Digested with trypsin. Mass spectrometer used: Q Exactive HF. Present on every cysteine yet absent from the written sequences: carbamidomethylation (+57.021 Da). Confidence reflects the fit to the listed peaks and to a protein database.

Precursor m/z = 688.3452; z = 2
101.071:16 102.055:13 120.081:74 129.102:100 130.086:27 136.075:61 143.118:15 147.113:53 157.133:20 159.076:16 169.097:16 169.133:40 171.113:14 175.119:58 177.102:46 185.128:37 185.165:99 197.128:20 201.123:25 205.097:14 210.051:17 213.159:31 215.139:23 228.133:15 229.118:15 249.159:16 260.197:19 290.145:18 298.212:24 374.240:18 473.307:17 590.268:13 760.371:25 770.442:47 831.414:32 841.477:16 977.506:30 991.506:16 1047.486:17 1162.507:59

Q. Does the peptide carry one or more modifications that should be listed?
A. No, none.

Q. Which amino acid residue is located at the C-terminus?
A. Lysine [K].

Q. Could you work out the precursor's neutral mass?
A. By the relation M = (m/z − 1.00728) × 2, M is 1374.676 Da.

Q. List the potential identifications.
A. GFGDGTAPAEVNLK
ID confidence: almost certain, 99%

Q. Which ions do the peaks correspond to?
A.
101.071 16 unknown
102.055 13 imm(E)
120.081 74 imm(F)
129.102 100 y1-H2O
130.086 27 y1-NH3
136.075 61 unknown
143.118 15 unknown
147.113 53 y1
157.133 20 unknown
159.076 16 unknown
169.097 16 unknown
169.133 40 unknown
171.113 14 unknown
175.119 58 unknown
177.102 46 a2
185.128 37 unknown
185.165 99 unknown
197.128 20 unknown
201.123 25 unknown
205.097 14 b2
210.051 17 unknown
213.159 31 unknown
215.139 23 unknown
228.133 15 unknown
229.118 15 unknown
249.159 16 unknown
260.197 19 y2
290.145 18 unknown
298.212 24 unknown
374.240 18 y3
473.307 17 y4
590.268 13 unknown
760.371 25 unknown
770.442 47 y7
831.414 32 unknown
841.477 16 y8
977.506 30 unknown
991.506 16 unknown
1047.486 17 unknown
1162.507 59 unknown

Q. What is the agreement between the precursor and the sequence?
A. -1.5 ppm, based on a calculated m/z of 688.3462.

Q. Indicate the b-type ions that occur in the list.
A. b2.

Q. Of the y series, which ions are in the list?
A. y1, y2, y3, y4, y7 and y8.